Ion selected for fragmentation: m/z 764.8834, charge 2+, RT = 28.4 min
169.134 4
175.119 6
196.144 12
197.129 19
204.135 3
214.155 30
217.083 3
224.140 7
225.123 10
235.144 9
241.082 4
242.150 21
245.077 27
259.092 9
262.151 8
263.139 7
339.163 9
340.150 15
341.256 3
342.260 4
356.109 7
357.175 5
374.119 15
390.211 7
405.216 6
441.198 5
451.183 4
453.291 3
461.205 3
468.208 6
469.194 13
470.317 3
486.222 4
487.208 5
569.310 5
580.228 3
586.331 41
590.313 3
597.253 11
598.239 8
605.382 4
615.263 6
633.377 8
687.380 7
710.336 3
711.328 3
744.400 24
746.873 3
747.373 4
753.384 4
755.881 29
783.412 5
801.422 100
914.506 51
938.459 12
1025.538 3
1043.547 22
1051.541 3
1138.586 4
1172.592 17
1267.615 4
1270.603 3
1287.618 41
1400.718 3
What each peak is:
y1 175.119
y2 262.151
y3 390.211
y5 586.331
y6 687.380
y7 744.400
y8 801.422
y9 914.506
y10 1043.547
y11 1172.592
y12 1287.618
y13 1400.718
b2 242.150
b3 357.175
b4 486.222
b5 615.263
b12 1267.615
y5-17 569.310
y8-18 783.412
y10-18 1025.538
y12-17 1270.603
b2-18 224.140
b2-17 225.123
b3-18 339.163
b3-17 340.150
b4-18 468.208
b4-17 469.194
b5-18 597.253
b5-17 598.239
b6-18 710.336
b6-17 711.328
a2 214.155
p-18^2 755.881
internal PV-28 169.134
internal PV 197.129
internal DE-28 217.083
internal EE-18 241.082
internal DE 245.077
internal EE 259.092
internal DEE-18 356.109
internal DEE 374.119
Proposed sequence: QLDEELGGTPVQSR (confidence 0.99)
Share of listed intensity explained: 84% | Cleavages seen: 12 of 13 | Protein: Gelsolin (GSN, P06396) | Taxon: Homo sapiens | Precursor neutral mass: 1527.752 Da | Order taken from the database: P10-V11

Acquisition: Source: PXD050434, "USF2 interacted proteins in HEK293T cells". This one is from Homo sapiens. Experimental condition: strain: HEK293T; material: cells; genotype: overexpression of GFP-USF2; treatment: GFP-Trap pull-down (bait GFP-USF2); extract: GFP-Trap eluate. Cleaved with trypsin. Which instrument and fragmentation? Orbitrap Exploris 240 and HCD.